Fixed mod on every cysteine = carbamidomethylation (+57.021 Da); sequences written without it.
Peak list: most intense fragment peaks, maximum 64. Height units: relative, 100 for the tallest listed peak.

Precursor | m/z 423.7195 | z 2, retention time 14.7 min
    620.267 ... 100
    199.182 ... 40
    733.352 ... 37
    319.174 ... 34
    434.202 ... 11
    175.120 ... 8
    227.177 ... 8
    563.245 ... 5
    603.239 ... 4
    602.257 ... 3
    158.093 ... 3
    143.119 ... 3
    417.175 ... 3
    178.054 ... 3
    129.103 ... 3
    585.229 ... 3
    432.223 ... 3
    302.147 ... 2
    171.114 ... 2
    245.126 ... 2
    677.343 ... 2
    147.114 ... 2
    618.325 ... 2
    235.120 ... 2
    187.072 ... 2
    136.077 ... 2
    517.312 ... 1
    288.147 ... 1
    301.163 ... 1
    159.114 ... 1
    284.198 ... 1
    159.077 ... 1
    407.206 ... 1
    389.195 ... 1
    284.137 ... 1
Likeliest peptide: ILGEDGSR [near certain]
Mods: none | Formula: C34H59N11O14 | Mass error: +0.2 ppm | Intensity explained: 91% | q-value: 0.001 | Taxon: Kuenenia stuttgartiensis | Measured neutral mass: 845.424 Da | Specificity: one end was not made by the enzyme | Stretches of unproven order: G6-S7
Annotated peaks:
620.27 → y6+
199.18 → a2+
733.35 → y7+
319.17 → y3+
434.20 → y4+
175.12 → y1+
227.18 → b2+
563.25 → y5+
603.24 → y6-NH3+
602.26 → y6-H2O+
158.09 → y1-NH3+
143.12 → int LG-CO
417.18 → y4-NH3+
302.15 → y3-NH3+
171.11 → int LG
245.13 → y2-NH3+
187.07 → int GE
301.16 → y3-H2O+
284.20 → b3+
159.08 → int GE-CO

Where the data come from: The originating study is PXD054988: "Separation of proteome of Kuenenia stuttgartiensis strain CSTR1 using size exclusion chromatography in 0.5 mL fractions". organism=Candidatus Kuenenia stuttgartensis. Conditions of this sample: run type: fraction series; strain: CSTR1; material: cell extract; extract: size exclusion fraction F17 (0.5 mL); fraction: F17. Enzymatic digestion was performed using trypsin. Setup: Orbitrap Fusion, HCD.